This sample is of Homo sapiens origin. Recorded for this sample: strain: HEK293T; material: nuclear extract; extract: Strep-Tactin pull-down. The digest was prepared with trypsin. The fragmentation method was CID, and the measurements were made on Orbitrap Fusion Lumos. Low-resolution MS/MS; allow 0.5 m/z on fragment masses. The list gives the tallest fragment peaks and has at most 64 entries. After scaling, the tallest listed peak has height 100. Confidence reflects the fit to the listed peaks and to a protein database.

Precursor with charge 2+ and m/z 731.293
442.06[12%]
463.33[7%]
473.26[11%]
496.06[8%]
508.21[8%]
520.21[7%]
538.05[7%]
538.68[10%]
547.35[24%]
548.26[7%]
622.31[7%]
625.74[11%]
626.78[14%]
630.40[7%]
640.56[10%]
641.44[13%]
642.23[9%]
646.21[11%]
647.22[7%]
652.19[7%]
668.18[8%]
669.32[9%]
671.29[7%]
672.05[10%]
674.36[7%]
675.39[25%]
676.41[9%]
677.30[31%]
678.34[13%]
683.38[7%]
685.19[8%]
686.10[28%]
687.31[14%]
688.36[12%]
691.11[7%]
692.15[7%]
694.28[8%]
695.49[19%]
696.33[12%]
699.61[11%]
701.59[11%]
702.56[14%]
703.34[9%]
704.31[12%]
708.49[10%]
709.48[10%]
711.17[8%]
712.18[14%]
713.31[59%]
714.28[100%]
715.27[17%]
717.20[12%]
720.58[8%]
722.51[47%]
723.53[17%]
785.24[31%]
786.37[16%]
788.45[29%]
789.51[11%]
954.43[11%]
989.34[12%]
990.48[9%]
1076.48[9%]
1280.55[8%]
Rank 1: PSC[+57.0215]YGGYGFSGFY [0.99]
Mods: carbamidomethylation on C3; Intensity explained: 23%; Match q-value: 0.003; Species: Homo sapiens; Residues the ladder does not order: P1-Y4, G8-F9, G11-F12
Fragment matches: 722.51 is precursor-H2O++, 677.30 is y6+, 785.24 is b7+, 786.37 is b7+ M+1, 678.34 is y6+ M+1, 989.34 is b9+, 954.43 is y9+, 473.26 is y4+, 990.48 is b9+ M+1, 1076.48 is b10+, 508.21 is b4+, 1280.55 is b12+, 622.31 is b6+